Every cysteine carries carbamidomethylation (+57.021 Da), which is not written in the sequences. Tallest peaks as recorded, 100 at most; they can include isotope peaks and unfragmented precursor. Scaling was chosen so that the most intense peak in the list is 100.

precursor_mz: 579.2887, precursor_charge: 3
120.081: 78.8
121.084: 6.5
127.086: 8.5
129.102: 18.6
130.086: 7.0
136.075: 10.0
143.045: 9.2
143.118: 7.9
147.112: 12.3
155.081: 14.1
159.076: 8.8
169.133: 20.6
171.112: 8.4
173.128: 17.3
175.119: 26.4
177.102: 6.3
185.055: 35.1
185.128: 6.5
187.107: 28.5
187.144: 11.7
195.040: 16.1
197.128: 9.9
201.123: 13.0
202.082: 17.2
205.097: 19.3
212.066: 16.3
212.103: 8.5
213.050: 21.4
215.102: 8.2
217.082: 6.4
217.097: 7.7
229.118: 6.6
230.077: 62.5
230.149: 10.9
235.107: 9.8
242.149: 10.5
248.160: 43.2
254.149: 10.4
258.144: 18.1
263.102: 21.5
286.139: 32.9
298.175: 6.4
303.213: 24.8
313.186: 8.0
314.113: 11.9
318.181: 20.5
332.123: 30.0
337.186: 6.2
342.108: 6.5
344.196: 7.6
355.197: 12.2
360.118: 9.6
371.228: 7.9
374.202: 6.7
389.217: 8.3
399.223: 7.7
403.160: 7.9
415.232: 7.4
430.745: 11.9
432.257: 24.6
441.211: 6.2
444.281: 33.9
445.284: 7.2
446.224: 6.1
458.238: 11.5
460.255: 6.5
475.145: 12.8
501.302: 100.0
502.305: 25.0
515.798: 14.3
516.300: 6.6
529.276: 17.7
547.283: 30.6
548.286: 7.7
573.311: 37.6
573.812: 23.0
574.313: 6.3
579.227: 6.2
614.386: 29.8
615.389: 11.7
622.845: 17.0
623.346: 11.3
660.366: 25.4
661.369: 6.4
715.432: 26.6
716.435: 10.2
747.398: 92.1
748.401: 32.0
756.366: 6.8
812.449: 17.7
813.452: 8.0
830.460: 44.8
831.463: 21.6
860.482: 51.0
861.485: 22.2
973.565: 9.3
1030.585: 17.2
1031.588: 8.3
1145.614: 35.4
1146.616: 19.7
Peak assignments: 175.119 y1 +R | 303.213 y2 +K | 432.257 y3 +E | 547.283 y4 +D | 660.366 y5 +L | 747.398 y6 +S | 374.202 y6++ | 860.482 y7 +L | 430.745 y7++ | 973.565 y8 +L | 1030.585 y9 +G | 515.798 y9++ | 1145.614 y10 +N[Deamidated] | 573.311 y10++ | 622.845 y11++ +V | 230.077 b2 +DN | 415.232 y3-NH3 | 529.276 y4-H2O | 212.066 b2-H2O | 213.050 b2-NH3 | 360.118 b3-NH3 | 475.145 b4-NH3 | 202.082 a2 | 286.139 int N[Deamidated]GL | 371.228 int GLLS | 399.223 int N[Deamidated]GLL | 120.081 imm. F | 121.084 imm. F 13C | 516.300 y9++ 13C | 548.286 y4 13C | 573.812 y10++ 13C | 574.313 y10++ 13C2 | 623.346 y11++ 13C | 661.369 y5 13C | 748.401 y6 13C | 861.485 y7 13C | 1031.588 y9 13C | 1146.616 y10 13C
Peptide matches:
#1 DNFDVN[Deamidated]GLLSLDEKR [very high]
Modified residues: deamidation on N6
Elemental formula: C74H118N20O28
Theoretical neutral mass: 1734.8424 Da
Error: +1.1 ppm
Intensity explained: 48%
Bonds covered: 12 of 14
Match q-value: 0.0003
Source protein: Serine--tRNA ligase (serS, A3DI04)
Species: Acetivibrio thermocellus
Stretches of unproven order: D1-N2, F3-D4

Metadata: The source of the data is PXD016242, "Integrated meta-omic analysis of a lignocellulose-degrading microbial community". Sample details: organism: SEM1b microbial consortium (Ruminiclostridium thermocellum, Coprothermobacter proteolyticus, Methanothermobacter thermautotrophicus and others); material: cells from culture; medium: spruce cellulose medium; time: 18 h. Proteolytic enzyme: trypsin. Peptides were fragmented with HCD and the spectra were recorded on Q Exactive.